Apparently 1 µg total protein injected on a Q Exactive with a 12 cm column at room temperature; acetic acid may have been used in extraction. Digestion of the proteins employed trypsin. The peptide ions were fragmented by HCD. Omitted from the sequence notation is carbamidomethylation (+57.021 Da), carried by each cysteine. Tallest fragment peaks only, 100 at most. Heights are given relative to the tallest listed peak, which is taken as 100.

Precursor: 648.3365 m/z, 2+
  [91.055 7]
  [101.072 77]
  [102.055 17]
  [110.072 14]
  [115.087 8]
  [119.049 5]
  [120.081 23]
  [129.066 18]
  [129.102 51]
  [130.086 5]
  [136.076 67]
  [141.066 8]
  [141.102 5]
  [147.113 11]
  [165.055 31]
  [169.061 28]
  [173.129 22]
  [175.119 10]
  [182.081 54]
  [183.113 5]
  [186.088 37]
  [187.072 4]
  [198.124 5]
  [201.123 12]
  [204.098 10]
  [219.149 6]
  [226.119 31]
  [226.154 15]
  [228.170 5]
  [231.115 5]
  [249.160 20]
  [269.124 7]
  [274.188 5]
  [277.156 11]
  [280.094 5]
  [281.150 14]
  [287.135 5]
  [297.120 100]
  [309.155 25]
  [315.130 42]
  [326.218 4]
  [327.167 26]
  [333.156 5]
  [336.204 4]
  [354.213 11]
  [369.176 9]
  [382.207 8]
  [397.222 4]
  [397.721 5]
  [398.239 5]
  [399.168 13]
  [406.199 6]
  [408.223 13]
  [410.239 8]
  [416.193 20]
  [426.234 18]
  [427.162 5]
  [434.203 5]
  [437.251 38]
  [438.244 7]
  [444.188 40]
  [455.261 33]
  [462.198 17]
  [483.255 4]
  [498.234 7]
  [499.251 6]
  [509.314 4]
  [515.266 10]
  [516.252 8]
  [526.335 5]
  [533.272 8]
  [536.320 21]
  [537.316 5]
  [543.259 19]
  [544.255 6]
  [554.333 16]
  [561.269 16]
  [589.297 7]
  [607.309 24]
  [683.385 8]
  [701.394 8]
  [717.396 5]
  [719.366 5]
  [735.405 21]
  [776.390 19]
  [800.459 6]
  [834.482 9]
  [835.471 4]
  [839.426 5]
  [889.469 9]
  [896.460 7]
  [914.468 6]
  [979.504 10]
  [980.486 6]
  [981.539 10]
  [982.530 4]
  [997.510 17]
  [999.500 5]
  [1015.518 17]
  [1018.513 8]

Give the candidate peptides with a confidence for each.
1. EGQFVKPQTVY	99%

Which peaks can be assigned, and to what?
101.07	imm(Q)
102.06	a1
120.08	imm(F)
136.08	imm(Y)
169.06	b2-H2O
182.08	y1
187.07	b2
281.15	y2
287.14	a3
297.12	b3-H2O
309.16	internal PQT-H2O
315.13	b3
327.17	internal PQT
333.16	internal GQF
354.21	internal KPQ
426.23	internal PQTV
434.20	a4
444.19	b4-H2O
455.26	internal KPQT
462.20	b4
533.27	a5
543.26	b5-H2O
561.27	b5
589.30	y5-H2O
607.31	y5
717.40	y6-H2O
735.41	y6
834.48	y7
896.46	b8-H2O
914.47	b8
981.54	y8
997.51	b9-H2O
1015.52	b9

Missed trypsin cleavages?
It has none.

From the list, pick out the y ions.
y1, y2, y5, y6, y7 and y8.

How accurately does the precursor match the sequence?
Referenced to the computed m/z of 648.3352, the error is +2.1 ppm.

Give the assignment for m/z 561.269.
That's b5 at m/z 561.269, in other words the first 5 residues (EGQFV), charge 1+.